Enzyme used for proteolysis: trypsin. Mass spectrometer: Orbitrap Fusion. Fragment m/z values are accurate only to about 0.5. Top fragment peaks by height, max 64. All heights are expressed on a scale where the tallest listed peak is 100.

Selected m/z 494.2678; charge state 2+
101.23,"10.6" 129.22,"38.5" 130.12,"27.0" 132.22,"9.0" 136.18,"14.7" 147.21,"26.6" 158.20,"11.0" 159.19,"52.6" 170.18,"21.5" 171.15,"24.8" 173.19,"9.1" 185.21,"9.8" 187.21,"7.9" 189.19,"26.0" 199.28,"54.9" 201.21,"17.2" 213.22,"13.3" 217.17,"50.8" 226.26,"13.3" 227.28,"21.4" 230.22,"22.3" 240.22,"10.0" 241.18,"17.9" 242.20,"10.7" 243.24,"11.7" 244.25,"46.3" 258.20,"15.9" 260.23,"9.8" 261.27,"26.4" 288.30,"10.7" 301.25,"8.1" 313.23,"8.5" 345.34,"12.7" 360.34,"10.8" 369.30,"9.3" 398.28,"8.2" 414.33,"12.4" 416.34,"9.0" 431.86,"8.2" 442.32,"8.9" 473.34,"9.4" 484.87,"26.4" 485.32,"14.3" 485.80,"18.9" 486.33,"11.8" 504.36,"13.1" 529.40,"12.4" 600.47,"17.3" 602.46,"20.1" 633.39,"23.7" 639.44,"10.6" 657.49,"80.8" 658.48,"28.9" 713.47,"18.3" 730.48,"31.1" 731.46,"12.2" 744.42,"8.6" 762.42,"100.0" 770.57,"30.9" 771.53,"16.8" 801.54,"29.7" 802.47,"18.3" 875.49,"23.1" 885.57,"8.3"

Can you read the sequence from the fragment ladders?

Precursor m/z = 494.2678, charge = 2+, neutral mass = 986.521 Da.

y ladder (C-terminus first), start = water + proton (19.018):
y1 147.21: +128.19 = K/Q
y2 261.27: +114.06 = N
y3 360.34: +99.07 = V
y4 473.34: +113.00 = L/I
y5 602.46: +129.12 = E
y6 730.48: +128.02 = K/Q
y7 801.54: +71.06 = A
Mass difference, last y ion to MH+: 185.99 = W

Result: WAQELVNK, 986.519 Da (calculated). The masses do not tell L from I or K from Q, so that choice is not read from the ladders.

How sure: 99%
Marked peaks:
y1 147.21
y2 261.27
y3 360.34
y4 473.34
y5 602.46
y6 730.48
y7 801.54
b2 258.20
y1-H2O 129.22
y2-H2O 243.24
y2-NH3 244.25
y6-NH3 713.47
b2-H2O 240.22
b3-NH3 369.30
a2 230.22
precursor-H2O^2 485.32
y6 M+1 731.46
y7 M+1 802.47